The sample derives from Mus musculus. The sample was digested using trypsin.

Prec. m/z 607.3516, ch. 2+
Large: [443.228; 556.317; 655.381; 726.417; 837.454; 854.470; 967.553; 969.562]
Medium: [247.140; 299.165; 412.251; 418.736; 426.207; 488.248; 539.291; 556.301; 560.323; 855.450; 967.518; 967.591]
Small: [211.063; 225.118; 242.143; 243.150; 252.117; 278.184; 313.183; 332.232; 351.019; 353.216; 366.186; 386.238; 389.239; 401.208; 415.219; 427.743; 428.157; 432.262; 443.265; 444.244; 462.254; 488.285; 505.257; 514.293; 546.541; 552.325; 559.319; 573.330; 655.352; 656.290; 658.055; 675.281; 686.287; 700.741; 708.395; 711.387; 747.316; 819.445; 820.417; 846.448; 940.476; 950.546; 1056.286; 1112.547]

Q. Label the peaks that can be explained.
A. 443.228 y(4), 556.317 y(5) +L, 655.381 y(6) +V, 726.417 y(7) +A, 854.470 y(8) +Q, 427.743 y(8)^2+, 967.553 y(9) +I, 247.140 b(2) +VF, 488.285 b(4) +IQ, 559.319 b(5) +A, 426.207 y(4)-NH3, 539.291 y(5)-NH3, 837.454 y(8)-NH3, 950.546 y(9)-NH3, 332.232 a(3), 313.183 int(IQA), 412.251 int(IQAV)

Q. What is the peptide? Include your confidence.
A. VFIQAVLPNGR
Probability correct: 99%